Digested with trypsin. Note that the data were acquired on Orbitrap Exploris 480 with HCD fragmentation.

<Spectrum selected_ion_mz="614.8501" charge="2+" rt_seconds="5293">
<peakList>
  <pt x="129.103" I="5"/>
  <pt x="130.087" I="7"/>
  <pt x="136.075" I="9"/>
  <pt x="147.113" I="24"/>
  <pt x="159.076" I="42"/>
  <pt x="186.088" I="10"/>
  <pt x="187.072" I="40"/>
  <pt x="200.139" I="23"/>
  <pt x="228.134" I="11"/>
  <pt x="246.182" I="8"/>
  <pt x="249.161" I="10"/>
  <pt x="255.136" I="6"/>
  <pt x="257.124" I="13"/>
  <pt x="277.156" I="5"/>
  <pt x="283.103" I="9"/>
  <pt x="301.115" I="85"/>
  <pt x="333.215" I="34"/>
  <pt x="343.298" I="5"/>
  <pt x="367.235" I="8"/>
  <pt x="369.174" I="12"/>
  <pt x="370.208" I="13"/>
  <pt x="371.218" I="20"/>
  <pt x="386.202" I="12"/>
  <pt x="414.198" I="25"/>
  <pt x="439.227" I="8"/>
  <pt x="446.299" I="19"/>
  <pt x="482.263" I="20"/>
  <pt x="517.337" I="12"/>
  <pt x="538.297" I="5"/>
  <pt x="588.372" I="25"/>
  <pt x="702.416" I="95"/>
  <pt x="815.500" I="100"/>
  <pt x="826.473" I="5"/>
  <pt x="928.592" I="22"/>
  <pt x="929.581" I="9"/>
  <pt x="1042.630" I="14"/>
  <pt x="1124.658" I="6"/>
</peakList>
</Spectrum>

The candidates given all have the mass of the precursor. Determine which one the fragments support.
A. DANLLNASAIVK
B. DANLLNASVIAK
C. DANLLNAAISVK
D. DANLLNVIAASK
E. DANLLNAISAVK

DANLLNAAISVK, listed as C.

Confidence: 99%
Annotation:
129.103: y1-H2O
130.087: y1-NH3
147.113: y1
159.076: a2
186.088: int. AN
187.072: b2
200.139: int. NL-CO
228.134: int. NL
246.182: y2
257.124: int. NAA
283.103: b3-H2O
301.115: b3
333.215: y3
370.208: int. LNAA
386.202: a4
414.198: b4
446.299: y4
517.337: y5
588.372: y6
702.416: y7
815.500: y8
928.592: y9
1042.630: y10